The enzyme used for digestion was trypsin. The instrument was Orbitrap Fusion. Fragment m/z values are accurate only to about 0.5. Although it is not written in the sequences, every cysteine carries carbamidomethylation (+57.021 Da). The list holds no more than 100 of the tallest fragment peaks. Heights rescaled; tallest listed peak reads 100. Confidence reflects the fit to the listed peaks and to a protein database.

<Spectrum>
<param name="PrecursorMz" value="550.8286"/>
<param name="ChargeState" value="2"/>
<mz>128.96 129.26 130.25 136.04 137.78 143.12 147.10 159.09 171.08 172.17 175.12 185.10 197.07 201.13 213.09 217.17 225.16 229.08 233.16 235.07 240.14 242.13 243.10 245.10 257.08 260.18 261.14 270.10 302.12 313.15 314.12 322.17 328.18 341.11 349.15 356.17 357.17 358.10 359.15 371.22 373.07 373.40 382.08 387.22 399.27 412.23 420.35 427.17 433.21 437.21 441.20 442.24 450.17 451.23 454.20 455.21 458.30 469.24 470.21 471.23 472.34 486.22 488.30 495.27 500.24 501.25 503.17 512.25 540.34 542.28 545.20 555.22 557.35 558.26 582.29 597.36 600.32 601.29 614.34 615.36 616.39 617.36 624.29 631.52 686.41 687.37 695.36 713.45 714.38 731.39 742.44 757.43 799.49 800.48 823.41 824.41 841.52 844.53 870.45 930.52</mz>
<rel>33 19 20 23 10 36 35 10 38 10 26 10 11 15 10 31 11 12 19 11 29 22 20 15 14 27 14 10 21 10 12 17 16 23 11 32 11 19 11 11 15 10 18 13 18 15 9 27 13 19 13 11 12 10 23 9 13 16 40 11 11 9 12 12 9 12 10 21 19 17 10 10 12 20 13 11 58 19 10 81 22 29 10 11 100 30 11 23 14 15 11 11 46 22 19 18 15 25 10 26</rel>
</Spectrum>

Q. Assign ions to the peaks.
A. 143.12 a2 | 147.10 y1 | 171.08 b2 | 242.13 y2-H2O | 260.18 y2 | 302.12 b3 | 373.40 y3 | 387.22 a4 | 458.30 a5 | 486.22 b5 | 501.25 y5 | 558.26 y6 | 582.29 b7-H2O | 600.32 b7 | 601.29 b7 13C | 615.36 y7 | 616.39 y7 13C | 686.41 y8 | 687.37 y8 13C | 799.49 y9 | 800.48 y9 13C | 823.41 b10-H2O | 841.52 b10 | 930.52 y10

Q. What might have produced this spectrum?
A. GIMLAGGGALLK (almost certain)

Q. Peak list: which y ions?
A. y1, y2, y3, y5, y6, y7, y8, y9 and y10.